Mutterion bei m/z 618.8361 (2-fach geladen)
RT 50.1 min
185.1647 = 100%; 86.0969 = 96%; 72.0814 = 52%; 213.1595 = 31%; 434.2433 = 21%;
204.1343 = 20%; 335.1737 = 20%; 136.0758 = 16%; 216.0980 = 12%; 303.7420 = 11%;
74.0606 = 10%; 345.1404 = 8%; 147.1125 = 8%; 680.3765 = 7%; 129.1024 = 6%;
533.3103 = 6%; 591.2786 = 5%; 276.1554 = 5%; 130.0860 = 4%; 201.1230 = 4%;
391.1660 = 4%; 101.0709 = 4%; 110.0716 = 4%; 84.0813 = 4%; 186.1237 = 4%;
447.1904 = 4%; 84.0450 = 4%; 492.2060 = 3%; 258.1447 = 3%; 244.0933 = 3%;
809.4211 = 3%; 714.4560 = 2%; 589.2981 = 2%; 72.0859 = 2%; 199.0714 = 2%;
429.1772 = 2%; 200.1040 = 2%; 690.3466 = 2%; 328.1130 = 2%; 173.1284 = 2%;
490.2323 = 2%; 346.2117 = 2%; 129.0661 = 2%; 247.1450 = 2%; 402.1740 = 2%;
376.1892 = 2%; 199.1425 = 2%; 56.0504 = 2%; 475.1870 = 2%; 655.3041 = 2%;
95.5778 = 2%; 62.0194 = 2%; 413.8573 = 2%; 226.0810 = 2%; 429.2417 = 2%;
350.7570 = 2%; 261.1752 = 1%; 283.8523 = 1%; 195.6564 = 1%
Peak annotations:
mz,ion
147.11,y1+
204.13,y2+
335.17,y3+
434.24,y4+
533.31,y5+
680.38,y6+
809.42,y7+
213.16,b2+
129.10,y1-H2O+
130.09,y1-NH3+
186.12,y2-H2O+
185.16,a2+
173.13,internal VT-CO
199.14,internal VV
201.12,internal VT
216.10,internal TN
226.08,internal NE-H2O
244.09,internal NE
247.15,internal FV
345.14,internal TNE
346.21,internal FVV
376.19,internal EFV
490.23,internal NEFV
492.21,internal TNEF
72.08,immonium V
74.06,immonium T
84.05,immonium E-H2O
84.08,immonium K-NH3
86.10,immonium L/I
First choice: LVTNEFVVMGK
Confidence: 99%
Next best: none
Mods: none; Formula: C56H93N13O16S; Mass error: -0.6 ppm; Share of listed intensity explained: 82%; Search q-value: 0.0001; Taxon: Fructobacillus tropaeoli; Measured neutral mass: 1235.658 Da; Residues the ladder does not order: L1-V2, T3-N4

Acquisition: The sample was taken from Fructobacillus tropaeoli. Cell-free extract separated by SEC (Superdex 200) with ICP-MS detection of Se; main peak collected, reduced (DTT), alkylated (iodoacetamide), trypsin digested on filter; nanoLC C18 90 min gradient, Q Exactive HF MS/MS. Experimental condition: strain: CRL 2034; material: cell-free extract; medium: MRSf; time: 24 h growth; extract: size-exclusion chromatography selenium peak fraction, trypsin digest. Digestion enzyme: trypsin. Spectra were acquired by HCD fragmentation; the instrument was Q Exactive HF.